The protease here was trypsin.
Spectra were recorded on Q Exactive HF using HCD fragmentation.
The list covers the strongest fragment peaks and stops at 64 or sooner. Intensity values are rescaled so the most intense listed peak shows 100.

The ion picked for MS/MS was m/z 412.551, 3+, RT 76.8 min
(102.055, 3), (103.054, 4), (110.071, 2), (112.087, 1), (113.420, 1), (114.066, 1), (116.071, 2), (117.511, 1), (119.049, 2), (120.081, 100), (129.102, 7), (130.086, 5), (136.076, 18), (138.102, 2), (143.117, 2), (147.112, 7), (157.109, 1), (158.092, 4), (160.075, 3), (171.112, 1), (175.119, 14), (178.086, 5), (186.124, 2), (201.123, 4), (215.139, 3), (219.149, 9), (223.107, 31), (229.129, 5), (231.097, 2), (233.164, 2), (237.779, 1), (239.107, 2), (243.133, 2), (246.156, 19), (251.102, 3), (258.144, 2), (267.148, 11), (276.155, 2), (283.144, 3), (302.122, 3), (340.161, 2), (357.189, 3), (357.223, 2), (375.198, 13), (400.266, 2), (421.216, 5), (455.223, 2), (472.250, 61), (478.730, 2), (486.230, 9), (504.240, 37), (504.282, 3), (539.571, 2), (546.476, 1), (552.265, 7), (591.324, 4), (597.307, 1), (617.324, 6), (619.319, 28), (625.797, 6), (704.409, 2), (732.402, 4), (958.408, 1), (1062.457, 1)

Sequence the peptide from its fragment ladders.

Neutral precursor mass: 1234.631 Da, from m/z 412.551 at charge 3+.

The y series goes from the C-terminus, and its starting value is water plus a proton (19.018):
y1 175.119: +156.101 = R
y2 246.156: +71.037 = A
y3 375.198: +129.042 = E
y4 504.240: +129.042 = E
y5 617.324: +113.084 = L/I
Remaining mass between the last y ion and MH+: 618.31 = a gap (residues unknown)

b ions in order from the N-terminus, measured from a proton (1.007):
b ion 357.223: +356.216 = a gap (residues unknown)
b ion 472.250: +115.027 = D
b ion 619.319: +147.069 = F
b ion 732.402: +113.083 = L/I

These singly charged ions give only part of the sequence: {356.216}DFLEEAR. Read L as L or I.

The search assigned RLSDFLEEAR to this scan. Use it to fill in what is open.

356.216 Da is RLS, whose residues add up to 356.217.
The peptide's calculated mass is 1234.631 Da.

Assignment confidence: 0.99
Labelled peaks: 120.081 (immonium F) | 472.250 (b4) | 504.240 (y4) | 619.319 (b5) | 246.156 (y2) | 175.119 (y1) | 375.198 (y3) | 486.230 (y4-18) | 617.324 (y5) | 229.129 (y2-17) | 158.092 (y1-17) | 732.402 (b6) | 591.324 (a5) | 201.123 (int(LS)) | 102.055 (immonium E) | 215.139 (int(LE-28)) | 357.189 (y3-18) | 455.223 (b4-17) | 704.409 (a6) | 357.223 (b3) | 243.133 (int(LE)) | 157.109 (y1-18) | 112.087 (immonium R-17)